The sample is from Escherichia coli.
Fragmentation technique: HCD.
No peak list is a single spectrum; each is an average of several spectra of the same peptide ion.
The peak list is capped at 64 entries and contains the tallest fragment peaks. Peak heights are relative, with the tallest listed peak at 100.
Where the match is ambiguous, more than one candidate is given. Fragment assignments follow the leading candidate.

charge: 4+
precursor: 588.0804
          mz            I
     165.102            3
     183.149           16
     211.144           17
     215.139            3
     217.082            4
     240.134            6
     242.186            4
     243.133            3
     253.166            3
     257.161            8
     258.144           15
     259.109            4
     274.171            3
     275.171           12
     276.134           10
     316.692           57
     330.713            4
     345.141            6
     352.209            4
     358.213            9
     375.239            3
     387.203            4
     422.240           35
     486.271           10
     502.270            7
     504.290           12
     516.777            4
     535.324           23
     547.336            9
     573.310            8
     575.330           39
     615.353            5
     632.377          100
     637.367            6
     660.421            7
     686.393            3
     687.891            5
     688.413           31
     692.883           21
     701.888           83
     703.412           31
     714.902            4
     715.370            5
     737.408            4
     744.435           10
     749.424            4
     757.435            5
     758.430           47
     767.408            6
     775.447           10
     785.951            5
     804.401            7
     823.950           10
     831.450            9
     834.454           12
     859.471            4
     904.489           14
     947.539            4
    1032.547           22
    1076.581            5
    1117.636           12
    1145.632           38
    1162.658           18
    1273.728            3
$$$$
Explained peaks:
* 275.171 = y2
* 422.240 = y3
* 535.324 = y4
* 632.377 = y5
* 316.692 = y5++
* 703.412 = y6
* 352.209 = y6++
* 834.454 = y7
* 947.539 = y8
* 1076.581 = y9
* 831.450 = y14++
* 504.290 = b4
* 575.330 = b5
* 688.413 = b6
* 775.447 = b7
* 904.489 = b8
* 1032.547 = b9
* 516.777 = b9++
* 1145.632 = b10
* 1273.728 = b11
* 637.367 = b11++
* 701.888 = b12++
* 758.430 = b13++
* 823.950 = b14++
* 859.471 = b15++
* 257.161 = y2-H2O
* 258.144 = y2-NH3
* 615.353 = y5-NH3
* 686.393 = y6-NH3
* 714.902 = y12-NH3++
* 253.166 = b2-NH3
* 757.435 = b7-H2O
* 692.883 = b12-H2O++
* 749.424 = b13-H2O++
* 547.336 = a5
* 660.421 = a6
* 1117.636 = a10
* 183.149 = int. PL-CO
* 211.144 = int. PL
* 215.139 = int. EI-CO
* 217.082 = int. SE
* 242.186 = int. LK
* 243.133 = int. EI
* 276.134 = int. FQ
* 345.141 = int. SEQ
* 358.213 = int. PLF
* 486.271 = int. PLFQ
* 502.270 = int. KEIM
ID: LRAYALSEQLKEIMAPLFQK 99%
Formula: C108H177N27O29S; Calculated mass: 2348.2926 Da; Matched intensity: 89%; Bond coverage: 15 of 19; From protein: Ketol-acid reductoisomerase (NADP(+)) (ilvC, P05793)